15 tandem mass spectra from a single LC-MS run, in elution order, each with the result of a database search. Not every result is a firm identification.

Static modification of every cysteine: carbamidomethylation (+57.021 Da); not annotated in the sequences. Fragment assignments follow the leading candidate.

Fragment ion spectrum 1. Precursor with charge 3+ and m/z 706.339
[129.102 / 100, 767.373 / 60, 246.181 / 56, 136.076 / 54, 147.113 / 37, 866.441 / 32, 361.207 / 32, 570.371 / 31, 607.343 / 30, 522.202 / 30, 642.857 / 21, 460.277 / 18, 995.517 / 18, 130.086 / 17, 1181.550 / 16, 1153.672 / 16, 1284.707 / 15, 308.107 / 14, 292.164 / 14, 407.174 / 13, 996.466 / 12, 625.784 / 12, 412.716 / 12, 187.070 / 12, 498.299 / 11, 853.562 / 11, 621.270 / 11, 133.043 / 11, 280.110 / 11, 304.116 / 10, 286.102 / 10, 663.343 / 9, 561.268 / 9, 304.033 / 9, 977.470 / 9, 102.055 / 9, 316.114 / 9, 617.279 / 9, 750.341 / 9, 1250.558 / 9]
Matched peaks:
147.113,y1 +K
246.181,y2 +V
361.207,y3 +D
460.277,y4 +V
607.343,y5 +F
767.373,y6 +C
866.441,y7 +V
1181.550,y10 +GEE
292.164,b2 +YK
663.343,b5 +KQD
561.268,b10^2
1250.558,b11 +E
625.784,b11^2
129.102,y1-H2O
130.086,y1-NH3
750.341,y6-NH3
977.470,y8-H2O
187.070,internal GE
280.110,internal CF-CO
308.107,internal CF
316.114,internal GEE
407.174,internal VCF
522.202,internal CFVD
102.055,E immonium
133.043,C(cam) immonium
136.076,Y immonium
First choice: YKKQDGSQGEEVCFVDVK picked at isotope +1
P(correct): 0.99

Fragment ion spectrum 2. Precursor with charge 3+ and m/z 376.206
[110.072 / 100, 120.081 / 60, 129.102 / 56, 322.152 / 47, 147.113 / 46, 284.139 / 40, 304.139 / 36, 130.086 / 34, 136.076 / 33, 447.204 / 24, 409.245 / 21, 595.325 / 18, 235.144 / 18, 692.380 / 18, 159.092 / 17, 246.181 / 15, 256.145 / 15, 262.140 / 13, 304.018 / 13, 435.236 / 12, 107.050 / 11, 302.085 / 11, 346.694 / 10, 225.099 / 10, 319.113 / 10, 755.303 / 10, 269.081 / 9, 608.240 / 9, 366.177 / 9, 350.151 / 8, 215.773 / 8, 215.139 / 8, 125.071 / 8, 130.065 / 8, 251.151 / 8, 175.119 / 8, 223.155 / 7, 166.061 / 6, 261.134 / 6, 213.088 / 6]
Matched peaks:
147.113,y1 +K
246.181,y2 +V
409.245,y3 +Y
595.325,y4 +W
692.380,y5 +P
346.694,y5^2
322.152,b3 +PSH
435.236,b4 +I
129.102,y1-H2O
130.086,y1-NH3
304.139,b3-H2O
223.155,internal HI-CO
225.099,internal SH
251.151,internal HI
256.145,internal PW-CO
284.139,internal PW
350.151,internal WY
447.204,internal PWY
110.072,H immonium
136.076,Y immonium
159.092,W immonium
First choice: PSHIPWYVK
P(correct): 0.99

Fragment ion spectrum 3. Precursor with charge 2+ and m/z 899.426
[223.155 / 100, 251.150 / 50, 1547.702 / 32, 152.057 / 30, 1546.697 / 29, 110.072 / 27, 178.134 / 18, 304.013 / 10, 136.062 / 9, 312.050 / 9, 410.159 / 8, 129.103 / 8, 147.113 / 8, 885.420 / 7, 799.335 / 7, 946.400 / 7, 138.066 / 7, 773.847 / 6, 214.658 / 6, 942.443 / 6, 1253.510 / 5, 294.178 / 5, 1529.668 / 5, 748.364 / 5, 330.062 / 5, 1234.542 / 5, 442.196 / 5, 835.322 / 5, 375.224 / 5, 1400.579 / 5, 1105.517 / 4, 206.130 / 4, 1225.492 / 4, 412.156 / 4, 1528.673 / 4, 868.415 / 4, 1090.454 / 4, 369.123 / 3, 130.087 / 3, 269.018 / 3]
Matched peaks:
147.113,y1 +K
294.178,y2 +F
748.364,y6
885.420,y7 +H
942.443,y8 +G
1105.517,y9 +Y
1234.542,y10 +E
1546.697,y13 +PSQ
773.847,y13^2
251.150,b2 +HI
129.103,y1-H2O
130.087,y1-NH3
868.415,y7-NH3
1528.673,y13-H2O
1529.668,y13-NH3
223.155,a2
110.072,H immonium
1547.702,y13 M+1
First choice: HIPSQEYGHFSGYFK picked at isotope +1
P(correct): 0.99

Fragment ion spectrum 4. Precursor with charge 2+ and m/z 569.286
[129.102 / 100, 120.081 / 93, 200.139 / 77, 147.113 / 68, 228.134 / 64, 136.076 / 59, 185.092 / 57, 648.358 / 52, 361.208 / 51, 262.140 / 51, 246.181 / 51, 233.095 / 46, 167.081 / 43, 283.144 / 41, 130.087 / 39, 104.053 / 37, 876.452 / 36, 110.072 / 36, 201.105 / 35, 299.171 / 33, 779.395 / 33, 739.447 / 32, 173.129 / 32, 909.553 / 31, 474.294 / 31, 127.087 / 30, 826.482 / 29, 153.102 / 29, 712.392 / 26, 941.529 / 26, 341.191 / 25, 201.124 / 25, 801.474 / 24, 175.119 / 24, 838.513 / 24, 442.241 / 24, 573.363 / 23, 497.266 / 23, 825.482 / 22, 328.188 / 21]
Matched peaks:
147.113,y1 +K
262.140,y2 +D
361.208,y3 +V
474.294,y4 +I
573.363,y5 +V
801.474,y7 +DL
129.102,y1-H2O
130.087,y1-NH3
941.529,y9-CH4SO
328.188,internal DLV
104.053,M immonium
First choice: MGM[Oxidation]DLVIVDK picked at isotope +1
P(correct): 0.60
Alternative assignments: M[Oxidation]GMDLVIVDK picked at isotope +1, probability 0.30

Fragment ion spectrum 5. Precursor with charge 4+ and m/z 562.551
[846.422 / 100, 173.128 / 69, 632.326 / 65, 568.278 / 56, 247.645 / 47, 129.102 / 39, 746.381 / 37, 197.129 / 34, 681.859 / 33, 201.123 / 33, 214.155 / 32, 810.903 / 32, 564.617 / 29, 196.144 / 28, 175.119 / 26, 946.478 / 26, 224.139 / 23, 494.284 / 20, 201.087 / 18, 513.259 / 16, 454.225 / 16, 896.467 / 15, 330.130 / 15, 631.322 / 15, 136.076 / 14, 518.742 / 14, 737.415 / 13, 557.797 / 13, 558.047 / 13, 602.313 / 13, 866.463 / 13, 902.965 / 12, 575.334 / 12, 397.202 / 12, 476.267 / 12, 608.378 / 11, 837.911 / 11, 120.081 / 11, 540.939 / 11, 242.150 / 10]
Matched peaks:
175.119,y1 +R
494.284,y3 +YR
247.645,y3^2
397.202,y6^2 +PSD
454.225,y7^2 +N
518.742,y8^2 +E
568.278,y9^2 +V
632.326,y10^2 +K
681.859,y11^2 +V
746.381,y12^2 +E
810.903,y13^2 +E
540.939,y13^3
846.422,y14^2 +A
564.617,y14^3
902.965,y15^2 +I
602.313,y15^3
946.478,y16^2 +S
631.322,y16^3
242.150,b2 +QL
837.911,y14-NH3^2
224.139,b2-H2O
608.378,b6-H2O
737.415,b7-H2O
866.463,b8-H2O
214.155,a2
557.797,prec-H2O^4
558.047,prec-NH3^4
173.128,internal IS-CO
201.087,internal AE
201.123,internal IS
330.130,internal AEE
136.076,Y immonium
First choice: QLISIAEEVKVENPSDYRR picked at isotope +1
P(correct): 0.99

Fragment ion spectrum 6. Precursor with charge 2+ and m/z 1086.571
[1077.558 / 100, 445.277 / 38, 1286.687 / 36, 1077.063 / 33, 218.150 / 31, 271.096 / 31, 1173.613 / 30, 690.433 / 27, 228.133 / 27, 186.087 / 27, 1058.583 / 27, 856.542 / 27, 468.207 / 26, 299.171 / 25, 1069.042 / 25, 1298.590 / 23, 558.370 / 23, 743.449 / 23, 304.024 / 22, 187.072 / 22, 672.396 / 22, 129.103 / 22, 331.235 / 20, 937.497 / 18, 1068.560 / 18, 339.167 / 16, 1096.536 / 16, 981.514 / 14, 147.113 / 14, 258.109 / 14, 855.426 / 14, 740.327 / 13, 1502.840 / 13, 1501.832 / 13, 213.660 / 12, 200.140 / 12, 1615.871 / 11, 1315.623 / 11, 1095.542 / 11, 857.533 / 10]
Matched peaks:
147.113,y1 +K
218.150,y2 +A
331.235,y3 +L
445.277,y4 +N
558.370,y5 +L
672.396,y6 +N
743.449,y7 +A
1058.583,y10 +SDI
1173.613,y11 +D
1286.687,y12 +L
1501.832,y14 +SK
1615.871,y15 +N
186.087,b2 +QG
299.171,b3 +I
1315.623,b13
129.103,y1-H2O
200.140,y2-H2O
339.167,b4-NH3
468.207,b5-NH3
740.327,b8-NH3
981.514,b10-NH3
1095.542,b11-H2O
1096.536,b11-NH3
1298.590,b13-NH3
855.426,b17-NH3^2
1077.063,prec-H2O^2
1077.558,prec-NH3^2
187.072,internal GE
228.133,internal NL
258.109,internal GEA
1502.840,y14 M+1
First choice: QGIGEANSKLDSDIANLNLAK picked at isotope +1
P(correct): 0.99

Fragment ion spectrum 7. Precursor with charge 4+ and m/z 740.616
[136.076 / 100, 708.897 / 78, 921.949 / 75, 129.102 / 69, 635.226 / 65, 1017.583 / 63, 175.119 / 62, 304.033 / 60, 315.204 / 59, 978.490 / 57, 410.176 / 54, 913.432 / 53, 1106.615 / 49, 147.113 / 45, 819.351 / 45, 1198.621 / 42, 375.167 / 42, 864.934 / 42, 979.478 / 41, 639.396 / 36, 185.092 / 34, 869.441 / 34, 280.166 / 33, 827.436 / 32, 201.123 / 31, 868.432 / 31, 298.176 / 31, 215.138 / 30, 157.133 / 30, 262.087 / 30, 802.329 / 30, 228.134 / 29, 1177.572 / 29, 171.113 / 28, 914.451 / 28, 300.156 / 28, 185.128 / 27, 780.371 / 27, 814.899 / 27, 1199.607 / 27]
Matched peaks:
175.119,y1 +R
639.396,y5
869.441,y7 +DD
1198.621,y10 +SNK
864.934,y15^2
921.949,y16^2 +N
978.490,y17^2 +I
635.226,b5
819.351,b7 +IA
913.432,y16-NH3^2
802.329,b7-NH3
868.432,b8-CH4SO
First choice: M[Oxidation]MNNQIALAINTSDNLSNKDDTHLIR picked at isotope +1
P(correct): 0.65
Alternative assignments: MM[Oxidation]NNQIALAINTSDNLSNKDDTHLIR picked at isotope +1, probability 0.25

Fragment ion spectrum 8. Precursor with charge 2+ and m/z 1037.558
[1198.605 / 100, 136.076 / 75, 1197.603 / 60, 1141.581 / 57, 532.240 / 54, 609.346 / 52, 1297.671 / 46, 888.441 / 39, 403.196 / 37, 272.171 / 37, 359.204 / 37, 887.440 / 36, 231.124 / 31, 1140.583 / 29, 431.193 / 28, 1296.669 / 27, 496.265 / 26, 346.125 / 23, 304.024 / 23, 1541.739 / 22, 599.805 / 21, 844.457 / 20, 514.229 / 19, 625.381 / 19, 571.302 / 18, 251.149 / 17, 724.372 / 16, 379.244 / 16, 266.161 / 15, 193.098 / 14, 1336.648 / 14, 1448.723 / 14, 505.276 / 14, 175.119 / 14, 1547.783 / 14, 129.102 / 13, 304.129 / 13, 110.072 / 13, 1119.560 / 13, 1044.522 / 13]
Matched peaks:
505.276,y4
844.457,y7 +PLE
1119.560,y10 +TSS
1448.723,y13 +ITD
1547.783,y14 +V
266.161,b2 +KH
379.244,b3 +L
625.381,b5 +FV
129.102,y1-H2O
110.072,H immonium
First choice: KHLFVITDTSSPLETWAK picked at isotope +1
P(correct): 0.90

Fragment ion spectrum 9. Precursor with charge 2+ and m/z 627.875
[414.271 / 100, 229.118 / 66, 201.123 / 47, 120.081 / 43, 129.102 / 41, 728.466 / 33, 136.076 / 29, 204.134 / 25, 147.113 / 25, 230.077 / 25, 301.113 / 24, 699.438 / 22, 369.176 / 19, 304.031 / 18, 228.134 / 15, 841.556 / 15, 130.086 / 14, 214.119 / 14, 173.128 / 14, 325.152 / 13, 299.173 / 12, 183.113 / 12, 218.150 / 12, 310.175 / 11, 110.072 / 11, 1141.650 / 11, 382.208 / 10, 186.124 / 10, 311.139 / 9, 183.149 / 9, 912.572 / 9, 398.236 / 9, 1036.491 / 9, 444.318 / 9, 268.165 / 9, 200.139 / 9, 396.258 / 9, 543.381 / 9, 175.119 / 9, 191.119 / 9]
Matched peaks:
147.113,y1 +K
218.150,y2 +A
444.318,y4 +LL
543.381,y5 +V
728.466,y7 +GQ
841.556,y8 +L
1141.650,y11 +N[Deamidated]NA
229.118,b2 +IN[Deamidated]
129.102,y1-H2O
130.086,y1-NH3
200.139,y2-H2O
325.152,b3-H2O
201.123,a2
299.173,internal NAL
301.113,internal N[Deamidated]NA
398.236,internal LGQV
First choice: IN[Deamidated]NALGQVLLAK
P(correct): 0.90
Alternative assignments: INN[Deamidated]ALGQVLLAK, probability 0.10

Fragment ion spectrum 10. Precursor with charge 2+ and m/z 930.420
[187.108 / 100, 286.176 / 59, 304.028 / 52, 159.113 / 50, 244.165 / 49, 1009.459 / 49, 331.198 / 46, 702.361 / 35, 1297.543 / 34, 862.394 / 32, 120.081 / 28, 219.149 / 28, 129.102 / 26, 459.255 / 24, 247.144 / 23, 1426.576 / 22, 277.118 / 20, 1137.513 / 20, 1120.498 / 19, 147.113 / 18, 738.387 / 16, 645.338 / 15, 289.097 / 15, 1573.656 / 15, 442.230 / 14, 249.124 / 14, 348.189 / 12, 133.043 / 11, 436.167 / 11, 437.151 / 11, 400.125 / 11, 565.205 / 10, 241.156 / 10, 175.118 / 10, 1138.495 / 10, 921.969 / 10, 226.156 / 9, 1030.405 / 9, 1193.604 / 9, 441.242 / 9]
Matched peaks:
147.113,y1 +K
244.165,y2 +P
331.198,y3 +S
459.255,y4 +Q
645.338,y5 +W
702.361,y6 +G
862.394,y7 +C
1009.459,y8 +F
1137.513,y9 +Q
1297.543,y10 +C
1426.576,y11 +E
1573.656,y12 +F
187.108,b2 +SV
286.176,b3 +V
129.102,y1-H2O
226.156,y2-H2O
441.242,y4-H2O
442.230,y4-NH3
1120.498,y9-NH3
159.113,a2
219.149,internal VF-CO
247.144,internal VF
249.124,internal FE-CO
277.118,internal FE
289.097,internal CQ
436.167,internal CQF
437.151,internal FEC
565.205,internal FECQ
120.081,F immonium
133.043,C(cam) immonium
First choice: SVVFECQFCGWQSPK picked at isotope +1
P(correct): 0.99

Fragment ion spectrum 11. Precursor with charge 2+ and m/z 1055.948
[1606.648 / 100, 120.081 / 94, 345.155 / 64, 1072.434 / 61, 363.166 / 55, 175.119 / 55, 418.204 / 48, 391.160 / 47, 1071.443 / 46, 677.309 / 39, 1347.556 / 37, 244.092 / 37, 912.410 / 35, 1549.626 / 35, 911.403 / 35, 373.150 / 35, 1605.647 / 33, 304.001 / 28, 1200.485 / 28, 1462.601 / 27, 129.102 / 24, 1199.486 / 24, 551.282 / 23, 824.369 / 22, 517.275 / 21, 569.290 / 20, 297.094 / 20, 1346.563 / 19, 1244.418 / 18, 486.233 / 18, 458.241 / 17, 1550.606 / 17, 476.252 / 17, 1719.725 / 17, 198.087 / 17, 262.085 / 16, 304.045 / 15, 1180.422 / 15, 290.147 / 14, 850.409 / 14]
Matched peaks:
175.119,y1 +R
290.147,y2 +D
418.204,y3 +Q
517.275,y4 +V
677.309,y5 +C
824.369,y6 +F
911.403,y7 +S
1071.443,y8 +C
1199.486,y9 +Q
1346.563,y10 +F
1605.647,y13 +GSD
244.092,b3 +EGG
391.160,b4 +F
373.150,b4-H2O
486.233,b5-H2O
363.166,a4
120.081,F immonium
912.410,y7 M+1
1200.485,y9 M+1
1347.556,y10 M+1
1606.648,y13 M+1
First choice: EGGFIGSDFQCSFCVQDR picked at isotope +2
P(correct): 0.95
Alternative assignments: EGGFIGSDFQ[Deamidated]CSFCVQDR picked at isotope +1, probability 0.05

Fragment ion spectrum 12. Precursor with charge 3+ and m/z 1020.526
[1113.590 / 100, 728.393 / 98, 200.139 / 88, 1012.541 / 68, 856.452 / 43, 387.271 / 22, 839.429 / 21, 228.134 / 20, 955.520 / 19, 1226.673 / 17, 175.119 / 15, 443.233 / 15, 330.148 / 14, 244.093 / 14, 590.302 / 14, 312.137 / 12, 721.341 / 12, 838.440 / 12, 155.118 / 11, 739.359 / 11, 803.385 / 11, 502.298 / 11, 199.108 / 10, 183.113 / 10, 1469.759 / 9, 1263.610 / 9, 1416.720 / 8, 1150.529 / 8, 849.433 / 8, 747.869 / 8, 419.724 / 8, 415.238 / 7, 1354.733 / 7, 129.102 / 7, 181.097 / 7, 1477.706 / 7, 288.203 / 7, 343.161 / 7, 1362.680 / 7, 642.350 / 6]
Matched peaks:
175.119,y1 +R
288.203,y2 +I
387.271,y3 +V
502.298,y4 +D
728.393,y6 +PE
856.452,y7 +Q
955.520,y8 +V
1012.541,y9 +G
1113.590,y10 +T
1226.673,y11 +I
1354.733,y12 +Q
1469.759,y13 +D
228.134,b2 +NI
838.440,y7-H2O
839.429,y7-NH3
419.724,y7-H2O^2
200.139,a2
181.097,internal PT-H2O
199.108,internal PT
244.093,internal DQ
312.137,internal PTM-H2O
330.148,internal PTM
343.161,internal VDQ
443.233,internal IPTM
590.302,internal PTMLF
721.341,internal PTMLFM
First choice: NIPTMLFMKN[Deamidated]GEIVDQITGVQPEDVIR picked at isotope +1
P(correct): 0.90

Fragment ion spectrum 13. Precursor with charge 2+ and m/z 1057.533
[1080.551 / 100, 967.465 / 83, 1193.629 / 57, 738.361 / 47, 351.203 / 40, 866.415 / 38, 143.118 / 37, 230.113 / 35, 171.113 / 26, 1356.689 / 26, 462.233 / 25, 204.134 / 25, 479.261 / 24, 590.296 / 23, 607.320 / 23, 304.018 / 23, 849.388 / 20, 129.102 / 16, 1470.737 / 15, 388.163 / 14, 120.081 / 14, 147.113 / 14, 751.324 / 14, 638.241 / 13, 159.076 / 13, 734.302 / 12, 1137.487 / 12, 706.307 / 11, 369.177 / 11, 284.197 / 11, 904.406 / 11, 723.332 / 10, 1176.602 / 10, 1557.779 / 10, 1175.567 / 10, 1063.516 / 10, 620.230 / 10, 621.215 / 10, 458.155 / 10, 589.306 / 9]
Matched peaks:
147.113,y1 +K
204.134,y2 +G
351.203,y3 +F
479.261,y4 +Q
607.320,y5 +Q
738.361,y6 +M
866.415,y7 +Q
967.465,y8 +T
1080.551,y9 +L
1193.629,y10 +I
1356.689,y11 +Y
1470.737,y12 +N
1557.779,y13 +S
171.113,b2 +GI
284.197,b3 +L
129.102,y1-H2O
462.233,y4-NH3
590.296,y5-NH3
849.388,y7-NH3
1063.516,y9-NH3
1176.602,y10-NH3
904.406,b9-NH3
143.118,a2
159.076,internal GT
230.113,internal TQ
388.163,internal QMQ
120.081,F immonium
First choice: GILN[Deamidated]GTSNYILTQMQQFGK
P(correct): 0.90

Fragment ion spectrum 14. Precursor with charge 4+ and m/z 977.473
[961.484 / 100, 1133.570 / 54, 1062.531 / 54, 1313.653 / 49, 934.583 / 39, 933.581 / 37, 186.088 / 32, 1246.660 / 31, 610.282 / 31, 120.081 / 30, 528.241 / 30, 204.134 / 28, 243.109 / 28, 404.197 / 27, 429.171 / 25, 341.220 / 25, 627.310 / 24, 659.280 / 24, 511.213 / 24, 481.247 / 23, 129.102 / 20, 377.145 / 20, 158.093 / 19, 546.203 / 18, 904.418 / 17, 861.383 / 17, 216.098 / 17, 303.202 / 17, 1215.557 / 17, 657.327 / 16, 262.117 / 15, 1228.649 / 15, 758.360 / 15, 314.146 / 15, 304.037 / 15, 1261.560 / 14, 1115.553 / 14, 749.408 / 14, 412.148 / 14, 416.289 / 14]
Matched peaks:
204.134,y2 +GK
303.202,y3 +V
416.289,y4 +L
749.408,y7 +MMA
961.484,y9 +PD
481.247,y9^2
1062.531,y10 +T
1133.570,y11 +A
1246.660,y12 +I
186.088,b2 +NA
243.109,b3 +G
314.146,b4 +A
429.171,b5 +D
528.241,b6 +V
627.310,b7 +V
1215.557,b24^2
129.102,y1-H2O
1115.553,y11-H2O
1228.649,y12-H2O
412.148,b5-NH3
511.213,b6-NH3
610.282,b7-NH3
158.093,a2
262.117,internal NF
341.220,internal ALVG
377.145,internal NFD
546.203,internal PDMMA
120.081,F immonium
First choice: NAGADVVGADDLADEIKN[Deamidated]GNINFDMVIATPDMMALVGK picked at isotope +1
P(correct): 0.65
Alternative assignments: NAGADVVGADDLADEIKNGNIN[Deamidated]FDMVIATPDMMALVGK picked at isotope +1, probability 0.10; NAGADVVGADDLADEIKNGN[Deamidated]INFDMVIATPDMMALVGK picked at isotope +1, probability 0.10

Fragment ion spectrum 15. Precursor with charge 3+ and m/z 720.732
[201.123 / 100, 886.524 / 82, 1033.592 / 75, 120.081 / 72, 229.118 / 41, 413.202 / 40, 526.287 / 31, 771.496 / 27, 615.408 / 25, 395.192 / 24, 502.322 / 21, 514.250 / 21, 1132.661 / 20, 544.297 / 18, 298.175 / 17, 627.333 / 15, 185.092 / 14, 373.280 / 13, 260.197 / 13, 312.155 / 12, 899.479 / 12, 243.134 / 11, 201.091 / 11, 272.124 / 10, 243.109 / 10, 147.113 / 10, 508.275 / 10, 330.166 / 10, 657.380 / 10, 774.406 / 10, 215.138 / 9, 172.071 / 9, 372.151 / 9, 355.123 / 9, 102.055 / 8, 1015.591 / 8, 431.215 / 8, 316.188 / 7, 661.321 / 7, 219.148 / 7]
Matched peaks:
147.113,y1 +K
260.197,y2 +L
373.280,y3 +I
502.322,y4 +E
615.408,y5 +I
771.496,y7 +GV
886.524,y8 +N[Deamidated]
1033.592,y9 +F
1132.661,y10 +V
229.118,b2 +DI
330.166,b3 +T
431.215,b4 +T
544.297,b5 +L
657.380,b6 +I
899.479,b9 +GNA
1015.591,y9-H2O
312.155,b3-H2O
413.202,b4-H2O
526.287,b5-H2O
201.123,a2
172.071,internal GN
215.138,internal IT
243.109,internal GNA
243.134,internal IE
272.124,internal N[Deamidated]GV
298.175,internal ITT-H2O
316.188,internal ITT
372.151,internal GNAE
102.055,E immonium
120.081,F immonium
First choice: DITTLIGNAEVFN[Deamidated]GVIEILK
P(correct): 0.99

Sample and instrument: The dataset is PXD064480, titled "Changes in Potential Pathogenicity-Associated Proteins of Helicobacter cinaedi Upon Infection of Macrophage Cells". Sample organism: Helicobacter cinaedi CCUG 18818 = ATCC BAA-847. Sample details: strain: ATCC BAA-847. Proteolysis: trypsin. The experiment used Q Exactive HF as its mass spectrometer.